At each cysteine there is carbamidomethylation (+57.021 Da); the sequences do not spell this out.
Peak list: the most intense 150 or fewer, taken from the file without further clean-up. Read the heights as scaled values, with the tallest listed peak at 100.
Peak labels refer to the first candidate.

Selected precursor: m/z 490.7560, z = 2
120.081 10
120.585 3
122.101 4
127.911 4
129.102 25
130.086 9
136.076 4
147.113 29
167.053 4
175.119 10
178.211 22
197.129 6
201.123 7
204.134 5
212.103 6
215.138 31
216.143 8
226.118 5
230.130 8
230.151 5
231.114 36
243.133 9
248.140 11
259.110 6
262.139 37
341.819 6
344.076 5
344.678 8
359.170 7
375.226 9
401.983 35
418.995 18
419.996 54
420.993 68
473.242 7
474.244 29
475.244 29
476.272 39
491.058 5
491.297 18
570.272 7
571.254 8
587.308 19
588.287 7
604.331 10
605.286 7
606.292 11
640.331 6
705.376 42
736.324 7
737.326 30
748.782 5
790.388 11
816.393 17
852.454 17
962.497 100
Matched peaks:
147.113 → y1+
262.139 → y2+
375.226 → y3+
476.272 → y4+
604.331 → y5+
705.376 → y6+
852.454 → y7+
606.292 → b5+
129.102 → y1-H2O+
130.086 → y1-NH3+
230.130 → y4-NH3++
587.308 → y5-NH3+
344.678 → y6-NH3++
259.110 → b2-NH3+
359.170 → b3-H2O+
588.287 → b5-H2O+
816.393 → b7-H2O+
248.140 → a2+
120.081 → immonium F
Peptide call: QFTQTLDK, probability 99%
PTMs: none; Formula: C43H69N11O15; Mass error: -0.0 ppm; Matched intensity: 34%; Bonds covered: 7 of 7; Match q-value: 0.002; Observed mass: 979.497 Da; Order not shown by the fragments: none

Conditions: Organisms in this study: Spodoptera frugiperda and Trichoplusia ni. For digestion, trypsin was used. Fragment peaks have been charge-reduced to 1+ wherever their charge could be determined.